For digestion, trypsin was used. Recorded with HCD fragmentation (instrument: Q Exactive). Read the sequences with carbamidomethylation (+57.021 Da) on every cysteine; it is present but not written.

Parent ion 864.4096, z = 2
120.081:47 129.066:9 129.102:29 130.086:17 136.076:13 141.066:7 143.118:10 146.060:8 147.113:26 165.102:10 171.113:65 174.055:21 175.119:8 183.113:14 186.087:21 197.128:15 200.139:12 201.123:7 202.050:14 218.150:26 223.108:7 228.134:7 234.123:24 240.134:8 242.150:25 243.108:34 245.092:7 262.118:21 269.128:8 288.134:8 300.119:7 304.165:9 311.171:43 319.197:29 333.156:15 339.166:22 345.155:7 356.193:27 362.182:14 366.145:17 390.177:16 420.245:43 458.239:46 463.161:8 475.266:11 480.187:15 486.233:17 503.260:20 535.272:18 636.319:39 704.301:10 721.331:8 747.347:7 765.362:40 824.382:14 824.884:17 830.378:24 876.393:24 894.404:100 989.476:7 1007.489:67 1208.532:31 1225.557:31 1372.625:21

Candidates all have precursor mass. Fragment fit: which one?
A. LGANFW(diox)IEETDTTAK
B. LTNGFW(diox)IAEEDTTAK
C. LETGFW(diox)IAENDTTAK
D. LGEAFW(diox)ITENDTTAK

A, namely LGANFW(diox)IEETDTTAK.

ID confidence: 90%
Annotated peaks: y1 (147.113), y2 (218.150), y3 (319.197), y4 (420.245), y5 (535.272), y6 (636.319), y7 (765.362), y8 (894.404), y9 (1007.489), y10 (1225.557), y11 (1372.625), b2 (171.113), b3 (242.150), b4 (356.193), b5 (503.260), b6 (721.331), y1-H2O (129.102), y1-NH3 (130.086), y2-H2O (200.139), y2-NH3 (201.123), y7-H2O (747.347), y8-H2O (876.393), y9-H2O (989.476), y10-NH3 (1208.532), b4-NH3 (339.166), b5-NH3 (486.233), b6-NH3 (704.301), a2 (143.118), a5 (475.266), int GA (129.066), int AN (186.087), int NF-CO (234.123), int GAN (243.108), int NF (262.118), int ANF (333.156), int FW(diox) (366.145), int GANF (390.177), int NFW(diox) (480.187), immonium F (120.081)